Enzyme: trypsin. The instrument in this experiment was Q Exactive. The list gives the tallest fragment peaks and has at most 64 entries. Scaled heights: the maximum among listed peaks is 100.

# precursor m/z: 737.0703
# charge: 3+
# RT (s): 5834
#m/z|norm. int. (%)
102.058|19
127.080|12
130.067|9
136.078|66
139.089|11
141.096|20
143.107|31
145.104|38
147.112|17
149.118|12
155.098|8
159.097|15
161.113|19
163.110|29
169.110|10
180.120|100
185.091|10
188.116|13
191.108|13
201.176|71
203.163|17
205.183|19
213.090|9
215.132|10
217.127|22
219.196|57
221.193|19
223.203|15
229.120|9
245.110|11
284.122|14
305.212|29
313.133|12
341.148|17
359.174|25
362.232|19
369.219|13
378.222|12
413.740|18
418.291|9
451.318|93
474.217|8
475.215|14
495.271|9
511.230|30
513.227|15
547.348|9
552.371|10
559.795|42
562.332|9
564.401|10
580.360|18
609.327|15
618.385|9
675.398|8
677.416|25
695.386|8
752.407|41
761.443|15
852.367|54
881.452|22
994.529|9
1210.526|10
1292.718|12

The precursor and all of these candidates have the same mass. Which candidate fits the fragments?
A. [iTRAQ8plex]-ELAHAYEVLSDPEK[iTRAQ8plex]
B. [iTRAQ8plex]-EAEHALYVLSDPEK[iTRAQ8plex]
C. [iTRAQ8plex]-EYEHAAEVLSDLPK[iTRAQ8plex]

Result: A, [iTRAQ8plex]-ELAHAYEVLSDPEK[iTRAQ8plex].

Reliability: firm, 99%
Interpreted peaks: 136.08 (Imm-Y), 305.21 (intact tag), 369.22 (b4-H2O²⁺), 378.22 (b4²⁺), 413.74 (b5²⁺), 451.32 (y1), 495.27 (b6²⁺), 547.35 (b2), 559.80 (b7²⁺), 580.36 (y2), 609.33 (b8²⁺), 618.39 (b3), 677.42 (y3)